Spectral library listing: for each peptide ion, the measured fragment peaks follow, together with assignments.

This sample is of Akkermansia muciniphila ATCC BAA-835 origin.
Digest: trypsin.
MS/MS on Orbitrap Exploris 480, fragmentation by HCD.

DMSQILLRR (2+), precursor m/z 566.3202
* 101.071 4.2 <imm Q>
* 104.053 2.8 <imm M>
* 110.071 4.8
* 112.087 4.6 <imm R-NH3>
* 120.081 4.3
* 129.102 7.3
* 136.076 2.8
* 171.076 9.8
* 171.113 2.0
* 173.128 4.7
* 175.119 28.4 <y1>
* 199.180 2.8
* 201.123 3.4
* 216.098 5.3 <internal SQ>
* 219.080 23.1 <a2>
* 247.075 13.6 <b2>
* 272.172 7.5
* 314.193 3.4 <y2-NH3>
* 333.123 2.1
* 334.105 4.1 <b3>
* 335.741 2.5 <y5++>
* 351.133 2.3
* 399.769 4.7 <y6++>
* 400.266 11.0
* 427.279 8.1 <y3-NH3>
* 434.774 2.2 <y7-NH3++>
* 443.285 12.2 <y7++>
* 444.153 5.4 <b4-H2O>
* 444.303 2.7 <y3>
* 462.165 6.5 <b4>
* 478.241 2.4
* 499.803 2.8 <y8-H2O++>
* 508.805 100.0 <y8++>
* 535.810 3.6
* 540.363 17.4 <y4-NH3>
* 545.310 3.6
* 548.795 2.1
* 557.302 10.6
* 557.394 4.6 <y4>
* 557.804 18.7 <prec-NH3++>
* 575.247 4.6 <b5>
* 577.313 4.1
* 653.446 14.9 <y5-NH3>
* 670.477 4.1 <y5>
* 688.336 1.9 <b6>
* 692.339 4.7
* 712.364 2.1
* 764.484 2.2
* 781.503 7.2 <y6-NH3>
* 798.535 2.0 <y6>
* 807.367 7.2
* 843.531 2.1
* 851.514 3.1
* 859.449 2.0
* 860.474 1.9
* 868.537 18.1 <y7-NH3>
* 885.574 4.5 <y7>
* 920.447 6.4
* 929.520 2.2 <a8>
* 930.444 10.3
* 931.464 5.1
* 957.519 13.3 <b8>
* 975.528 10.9
* 1033.531 12.5
Reliability: very high, 99%

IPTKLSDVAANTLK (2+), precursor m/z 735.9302
* 110.071 12.0
* 120.081 9.1
* 129.102 38.9 <y1-H2O>
* 130.087 5.2 <y1-NH3>
* 136.076 23.4
* 147.113 13.6 <y1>
* 159.092 8.2
* 171.113 5.4 <internal VA>
* 175.119 5.7
* 183.149 14.1 <a2>
* 199.108 9.7 <internal PT>
* 211.144 14.7 <b2>
* 227.103 9.3
* 230.150 8.7 <internal TK>
* 260.196 14.5 <y2>
* 312.192 10.4 <b3>
* 327.202 24.0 <internal PTK>
* 340.189 5.7
* 361.245 6.5 <y3>
* 380.159 4.4
* 422.278 5.9 <b4-H2O>
* 440.287 22.7 <b4>
* 475.288 7.7 <y4>
* 486.292 31.0
* 514.299 11.7
* 535.360 8.2 <b5-H2O>
* 546.324 9.5 <y5>
* 553.371 15.5 <b5>
* 580.337 23.1 <y11++>
* 597.330 7.5 <b12-H2O++>
* 606.336 7.1 <b12++>
* 617.362 14.9 <y6>
* 621.855 10.1 <y12-H2O++>
* 630.861 14.8 <y12++>
* 670.382 11.1 <y13-H2O++>
* 679.388 100.0 <y13++>
* 716.432 15.0 <y7>
* 726.924 18.7 <prec-H2O++>
* 741.414 4.9
* 755.434 6.0 <b7>
* 798.447 7.2
* 799.448 8.2
* 831.455 17.1 <y8>
* 854.501 6.2 <b8>
* 868.776 6.2
* 869.479 9.0
* 870.487 12.8
* 892.447 4.4
* 900.481 5.1 <y9-H2O>
* 918.489 68.6 <y9>
* 925.541 5.9 <b9>
* 942.013 8.7
* 996.574 7.5 <b10>
* 997.544 4.6
* 998.556 5.4
* 1000.522 5.7
* 1001.526 11.8
* 1013.562 4.4 <y10-H2O>
* 1031.573 58.1 <y10>
* 1072.559 6.4
* 1159.669 16.9 <y11>
* 1211.661 7.8 <b12>
* 1260.715 29.4 <y12>
* 1357.769 6.0 <y13>
Reliability: very high, 99%